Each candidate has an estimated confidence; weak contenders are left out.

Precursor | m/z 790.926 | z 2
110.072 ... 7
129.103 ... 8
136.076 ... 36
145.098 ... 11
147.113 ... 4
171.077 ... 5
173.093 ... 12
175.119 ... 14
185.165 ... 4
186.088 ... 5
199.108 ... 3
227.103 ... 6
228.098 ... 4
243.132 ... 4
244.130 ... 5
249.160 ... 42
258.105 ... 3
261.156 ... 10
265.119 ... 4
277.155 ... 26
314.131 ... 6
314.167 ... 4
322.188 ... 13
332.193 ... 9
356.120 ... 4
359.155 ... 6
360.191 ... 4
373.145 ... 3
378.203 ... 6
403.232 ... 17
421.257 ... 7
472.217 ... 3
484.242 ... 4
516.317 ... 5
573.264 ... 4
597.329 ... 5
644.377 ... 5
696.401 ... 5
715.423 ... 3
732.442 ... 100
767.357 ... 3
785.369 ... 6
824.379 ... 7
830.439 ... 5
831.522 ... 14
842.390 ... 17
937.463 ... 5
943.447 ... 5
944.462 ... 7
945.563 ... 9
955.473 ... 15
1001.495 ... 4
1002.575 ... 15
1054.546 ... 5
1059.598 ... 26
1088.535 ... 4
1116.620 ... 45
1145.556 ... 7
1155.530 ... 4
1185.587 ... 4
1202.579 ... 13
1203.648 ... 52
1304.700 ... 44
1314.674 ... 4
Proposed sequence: LYTSGGGNVPTLVFR
How sure: almost certain, 99%
Mods: none; Molecular formula: C72H113N19O21; Calculated mass: 1579.8358 Da; Share of listed intensity explained: 60%; From protein: Glutathione-binding protein GsiB (gsiB, A0ABY3Z012); Protein positions: 69-83; Order not fixed by the main ion series: L1-Y2, N8-V9, P10-L12
Peak labels:
ion	m/z
imm Y	136.076
y1	175.119
PT internal	199.108
a2	249.160
YT internal	265.119
b2	277.155
y2	322.188
b3-H2O	360.191
b3	378.203
y3	421.257
y6	732.442
y8	945.563
y9	1002.575
y10	1059.598
y11	1116.620
y12	1203.648
y13	1304.700

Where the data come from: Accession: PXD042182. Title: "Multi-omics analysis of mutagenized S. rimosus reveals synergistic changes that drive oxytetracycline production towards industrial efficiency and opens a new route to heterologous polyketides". The sample is from Streptomyces rimosus subsp. rimosus. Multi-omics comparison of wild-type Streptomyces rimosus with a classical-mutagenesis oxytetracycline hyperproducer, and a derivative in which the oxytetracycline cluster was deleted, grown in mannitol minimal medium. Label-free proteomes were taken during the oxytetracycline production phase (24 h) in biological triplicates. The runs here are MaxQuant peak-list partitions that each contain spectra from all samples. Experimental condition: material: cells. Digestion: trypsin. Tandem mass spectra were obtained on Q Exactive HF. Multiply charged fragments may be listed at their singly charged m/z, since the data were charge-deconvoluted.